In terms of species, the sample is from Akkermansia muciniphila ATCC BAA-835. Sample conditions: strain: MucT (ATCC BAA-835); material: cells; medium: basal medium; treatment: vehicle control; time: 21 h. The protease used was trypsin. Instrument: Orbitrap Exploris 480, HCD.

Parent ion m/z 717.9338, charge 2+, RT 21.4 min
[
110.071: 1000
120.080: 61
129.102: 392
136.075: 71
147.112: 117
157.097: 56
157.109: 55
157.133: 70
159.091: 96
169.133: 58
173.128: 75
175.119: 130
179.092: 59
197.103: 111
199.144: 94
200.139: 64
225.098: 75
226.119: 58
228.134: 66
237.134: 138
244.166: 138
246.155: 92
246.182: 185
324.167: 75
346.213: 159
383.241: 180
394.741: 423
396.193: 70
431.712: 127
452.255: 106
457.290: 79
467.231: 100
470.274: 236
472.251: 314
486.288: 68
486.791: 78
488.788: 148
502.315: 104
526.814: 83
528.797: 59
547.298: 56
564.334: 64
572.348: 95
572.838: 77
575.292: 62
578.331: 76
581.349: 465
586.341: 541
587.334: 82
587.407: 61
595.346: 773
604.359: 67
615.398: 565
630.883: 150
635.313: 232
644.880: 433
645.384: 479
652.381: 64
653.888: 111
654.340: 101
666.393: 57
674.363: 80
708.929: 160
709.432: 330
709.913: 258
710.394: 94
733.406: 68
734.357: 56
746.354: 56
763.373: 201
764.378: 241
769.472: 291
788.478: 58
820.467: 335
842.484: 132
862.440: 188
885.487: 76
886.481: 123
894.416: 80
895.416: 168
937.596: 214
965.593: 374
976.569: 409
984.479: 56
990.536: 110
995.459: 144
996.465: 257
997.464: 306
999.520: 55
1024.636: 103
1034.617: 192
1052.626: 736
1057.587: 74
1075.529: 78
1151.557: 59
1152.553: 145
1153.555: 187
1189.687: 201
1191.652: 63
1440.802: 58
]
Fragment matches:
  147.112 y1 +K
  246.182 y2 +V
  383.241 y3 +H
  470.274 y4 +S
  666.393 y6 +PV
  820.467 y8 +PG
  502.315 b4
  615.398 b5 +L
  769.472 b7 +PG
  965.593 b9 +PV
  1052.626 b10 +S
  526.814 b10 2+
  1189.687 b11 +H
  595.346 b11 2+
  644.880 b12 2+ +V
  129.102 y1-H2O
  581.349 y11-H2O 2+
  630.883 y12-H2O 2+
  1034.617 b10-H2O
  586.341 b11-H2O 2+
  587.407 a5
  937.596 a9
  1024.636 a10
  708.929 p-H2O 2+
  197.103 SH-CO internal
  199.144 VV internal
  225.098 SH internal
  237.134 HV internal
  324.167 VSH internal
  346.213 VVF internal
  575.292 PGPVSH internal
  110.071 Imm-H
  120.080 Imm-F
  645.384 b12 2+ M+1
Candidates:
1) RVVFLPGPVSHVK (99%)
Molecular formula: C68H111N19O15
Theoretical neutral mass: 1433.8507 Da
Precursor mass error: +1.6 ppm
Bonds covered: 7 of 12
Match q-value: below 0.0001
Organism: Akkermansia muciniphila
Neutral mass: 1433.853 Da
Looks chimeric with: NKKELAGSGIGVTMQYPEAR, charge 3, m/z 717.04; its peaks: y1 175.119, y2 246.155, y4 472.251, y5 635.313, y6 763.373, y7 894.416, y8 995.459, y10 1151.557